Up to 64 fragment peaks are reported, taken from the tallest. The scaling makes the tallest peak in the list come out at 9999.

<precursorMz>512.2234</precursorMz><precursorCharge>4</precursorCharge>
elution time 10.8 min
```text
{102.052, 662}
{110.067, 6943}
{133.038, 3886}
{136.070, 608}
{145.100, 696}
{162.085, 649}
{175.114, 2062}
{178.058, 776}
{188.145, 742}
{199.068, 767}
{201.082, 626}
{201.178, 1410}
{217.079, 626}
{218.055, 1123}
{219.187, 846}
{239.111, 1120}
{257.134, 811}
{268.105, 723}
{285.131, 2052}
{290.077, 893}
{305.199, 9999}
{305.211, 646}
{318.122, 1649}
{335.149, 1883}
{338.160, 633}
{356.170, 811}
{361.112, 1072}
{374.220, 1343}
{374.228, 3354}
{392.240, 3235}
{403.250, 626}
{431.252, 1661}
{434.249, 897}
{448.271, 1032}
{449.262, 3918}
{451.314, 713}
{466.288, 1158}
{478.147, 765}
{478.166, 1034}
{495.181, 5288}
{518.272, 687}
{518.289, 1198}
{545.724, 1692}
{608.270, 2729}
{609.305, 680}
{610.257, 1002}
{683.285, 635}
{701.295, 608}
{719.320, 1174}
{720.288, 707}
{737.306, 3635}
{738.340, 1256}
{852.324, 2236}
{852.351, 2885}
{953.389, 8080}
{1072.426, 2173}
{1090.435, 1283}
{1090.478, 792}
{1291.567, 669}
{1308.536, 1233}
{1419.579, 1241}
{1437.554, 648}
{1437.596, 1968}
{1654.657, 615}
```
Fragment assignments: 335.15 y2 +C(+57.02)R | 495.18 y3 +C(+57.02) | 608.27 y4 +L | 737.31 y5 +E | 852.32 y6 +D | 953.39 y7 +T | 1090.44 y8 +H | 545.72 y8(2+) | 1308.54 y10 +AF | 1437.60 y11 +E | 1654.66 y13 +GC(+57.02) | 392.24 b1 +(+304.21)-S | 449.26 b2 +G | 609.31 b3 +C(+57.02) | 738.34 b4 +E | 318.12 y2-NH3 | 478.15 y3-NH3 | 720.29 y5-NH3 | 1072.43 y8-H2O | 610.26 y9-H2O(2+) | 1419.58 y11-H2O | 431.25 b2-H2O | 1291.57 b9-H2O | 356.17 int(AFH) | 305.21 whole tag
Plausible peptides:
1. (+304.21)-SGC(+57.02)EAFHTDELC(+57.02)C(+57.02)R (secure)
Monoisotopic mass: 2044.8708 Da
Error: -3.1 ppm
Bond coverage: 11 of 13
Taxon: Arachis hypogaea
Residues whose order the peaks leave open: A5-F6, C13-R14

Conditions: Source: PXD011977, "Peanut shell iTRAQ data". The sample analysed here came from Arachis hypogaea. Conditions of this sample: run type: fraction series; material: shell; extract: high-pH reversed-phase peptide fraction; itraq channels: mixed treatment conditions. The sample was digested using trypsin. Which instrument? TripleTOF 5600.